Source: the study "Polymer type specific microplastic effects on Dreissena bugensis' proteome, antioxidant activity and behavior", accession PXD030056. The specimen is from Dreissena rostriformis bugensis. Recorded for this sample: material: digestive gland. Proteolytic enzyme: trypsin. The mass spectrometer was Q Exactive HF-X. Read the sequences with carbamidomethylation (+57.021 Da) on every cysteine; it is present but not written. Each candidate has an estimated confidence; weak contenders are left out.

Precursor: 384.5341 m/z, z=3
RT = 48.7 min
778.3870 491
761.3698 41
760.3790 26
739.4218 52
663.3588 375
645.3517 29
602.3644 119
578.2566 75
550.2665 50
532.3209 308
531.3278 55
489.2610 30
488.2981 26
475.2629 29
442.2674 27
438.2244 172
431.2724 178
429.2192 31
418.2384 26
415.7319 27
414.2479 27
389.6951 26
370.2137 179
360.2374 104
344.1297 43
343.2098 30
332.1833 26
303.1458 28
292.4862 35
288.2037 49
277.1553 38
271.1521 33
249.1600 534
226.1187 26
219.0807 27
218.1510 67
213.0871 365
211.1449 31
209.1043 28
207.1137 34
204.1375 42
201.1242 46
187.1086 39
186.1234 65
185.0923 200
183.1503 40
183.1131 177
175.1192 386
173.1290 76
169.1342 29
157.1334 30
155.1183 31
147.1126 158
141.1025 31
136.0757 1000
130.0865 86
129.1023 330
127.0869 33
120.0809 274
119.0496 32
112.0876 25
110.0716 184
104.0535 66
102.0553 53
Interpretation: YIPDMTAGKR (99%)
Mods: none | Formula: C50H82N14O15S | Monoisotopic mass: 1150.5805 Da | Precursor error: -0.0 ppm | Cleavages seen: 7 of 9 | Observed mass: 1150.580 Da | Residues the ladder does not order: Y1-I2, G8-K9
Fragment ions:
m/z 104.0535: immonium M
m/z 112.0876: immonium R-NH3
m/z 136.0757: immonium Y
m/z 175.1192: y1+
m/z 183.1503: internal-IP-CO
m/z 185.0923: internal-PD-CO
m/z 186.1234: internal-GK
m/z 211.1449: internal-IP
m/z 213.0871: internal-PD
m/z 249.1600: a2+
m/z 277.1553: b2+
m/z 292.4862: y8+++
m/z 332.1833: y6++
m/z 343.2098: y3-NH3+
m/z 344.1297: internal-PDM
m/z 360.2374: y3+
m/z 389.6951: y7++
m/z 414.2479: y4-NH3+
m/z 429.2192: y8-H2O++
m/z 431.2724: y4+
m/z 438.2244: y8++
m/z 532.3209: y5+
m/z 645.3517: y6-H2O+
m/z 663.3588: y6+
m/z 760.3790: y7-H2O+
m/z 761.3698: y7-NH3+
m/z 778.3870: y7+